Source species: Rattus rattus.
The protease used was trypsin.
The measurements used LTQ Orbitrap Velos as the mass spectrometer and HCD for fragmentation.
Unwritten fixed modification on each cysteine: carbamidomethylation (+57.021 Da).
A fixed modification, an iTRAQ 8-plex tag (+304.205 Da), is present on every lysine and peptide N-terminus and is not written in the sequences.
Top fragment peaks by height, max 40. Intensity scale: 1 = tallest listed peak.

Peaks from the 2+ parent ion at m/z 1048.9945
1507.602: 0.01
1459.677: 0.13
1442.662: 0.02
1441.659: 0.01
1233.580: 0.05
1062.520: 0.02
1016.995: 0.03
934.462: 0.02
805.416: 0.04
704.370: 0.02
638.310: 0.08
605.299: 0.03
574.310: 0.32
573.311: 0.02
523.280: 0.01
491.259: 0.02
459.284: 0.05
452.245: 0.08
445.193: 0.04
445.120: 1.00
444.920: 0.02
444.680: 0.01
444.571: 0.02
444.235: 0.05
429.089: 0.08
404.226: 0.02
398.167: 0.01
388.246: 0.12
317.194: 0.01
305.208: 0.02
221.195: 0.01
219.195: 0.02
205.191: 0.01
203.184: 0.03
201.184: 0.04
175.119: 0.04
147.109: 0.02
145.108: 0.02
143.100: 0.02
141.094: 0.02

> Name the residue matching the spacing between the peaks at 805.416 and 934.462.
gap=129.046; residue=glutamate (E); residue mass=129.043

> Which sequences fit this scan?
M[+15.9949]ADPEGNQETVNSSAAR - confident, 99%

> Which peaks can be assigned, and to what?
175.12 is y1+, 305.21 is whole tag, 317.19 is y3+, 398.17 is int. PEGN, 404.23 is y4+, 452.25 is b1+, 459.28 is b2-CH4SO+, 491.26 is y5+, 523.28 is b2+, 574.31 is b3-CH4SO+, 605.30 is y6+, 638.31 is b3+, 704.37 is y7+, 805.42 is y8+, 934.46 is y9+, 1017.00 is prec-CH4SO++, 1062.52 is y10+, 1233.58 is y12+, 1441.66 is y14-H2O+, 1442.66 is y14-NH3+, 1459.68 is y14+

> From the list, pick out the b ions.
b1, b2 and b3.